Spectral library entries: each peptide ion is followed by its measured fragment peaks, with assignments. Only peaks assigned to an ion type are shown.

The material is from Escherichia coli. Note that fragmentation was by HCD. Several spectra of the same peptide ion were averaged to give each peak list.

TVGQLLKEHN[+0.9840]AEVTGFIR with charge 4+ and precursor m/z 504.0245
141.066 0.06 int(TG-18)
158.092 0.04 y1-17
159.076 0.08 int(TG)
173.128 1.00 a2
175.119 0.27 y1
183.113 0.04 b2-18
186.087 0.25 int(GQ)
187.071 0.06 int(N[+0.9840]A)
199.180 0.12 int(LL-28)
201.123 0.28 b2
227.175 0.07 int(LL)
261.157 0.11 int(FI)
271.176 0.08 y2-17
288.203 0.18 y2
297.174 0.04 y5^2
299.171 0.10 int(GQL)
316.114 0.06 int(N[+0.9840]AE)
386.204 0.04 b4
435.272 0.17 y3
492.293 0.77 y4
593.340 0.60 y5
596.820 0.10 b11^2
652.336 0.06 b12-18^2
661.341 0.22 b12^2
692.414 0.12 y6
701.359 0.04 y12^2
757.902 0.06 y13^2
814.444 0.07 y14^2
821.455 0.08 y7
892.490 0.11 y8
1007.521 0.07 y9
Estimated confidence: 0.99